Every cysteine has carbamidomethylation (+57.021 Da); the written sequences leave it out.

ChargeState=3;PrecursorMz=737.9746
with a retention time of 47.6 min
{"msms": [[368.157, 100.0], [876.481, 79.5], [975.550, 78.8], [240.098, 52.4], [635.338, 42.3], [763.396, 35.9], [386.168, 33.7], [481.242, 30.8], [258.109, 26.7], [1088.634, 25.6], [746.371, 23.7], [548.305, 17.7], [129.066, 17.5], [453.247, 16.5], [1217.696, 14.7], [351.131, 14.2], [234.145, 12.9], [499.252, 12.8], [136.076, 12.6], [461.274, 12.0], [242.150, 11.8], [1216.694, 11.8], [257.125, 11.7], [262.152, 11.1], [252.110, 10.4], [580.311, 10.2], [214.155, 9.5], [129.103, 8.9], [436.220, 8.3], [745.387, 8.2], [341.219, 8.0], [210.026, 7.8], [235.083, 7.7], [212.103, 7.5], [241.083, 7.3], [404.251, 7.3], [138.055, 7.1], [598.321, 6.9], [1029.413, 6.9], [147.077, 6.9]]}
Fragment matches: 262.152 -> y2+, 1029.413 -> y9+, 252.110 -> b2+, 235.083 -> b2-NH3+, 136.076 -> Imm-Y
Rank 1: NHFAYYSYHTYEDGSDSR (low)
Observed mass: 2210.902 Da
Another precursor seems to contribute: EQQIVIQSSGGLSK (2+), giving 234.145 -> y2+, 258.109 -> b2+, 386.168 -> b3+, 404.251 -> y4+, 461.274 -> y5+, 499.252 -> b4+, 548.305 -> y6+, 598.321 -> b5+, 635.338 -> y7+, 763.396 -> y8+, 876.481 -> y9+, 975.550 -> y10+, 1088.634 -> y11+, 1216.694 -> y12+

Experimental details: Recorded for this sample: organism: Mus musculus; material: brain; treatment: untreated; extract: MAX glycopeptide enrichment. Proteins were subjected to digestion with trypsin. Instrument: Orbitrap Fusion Lumos, HCD.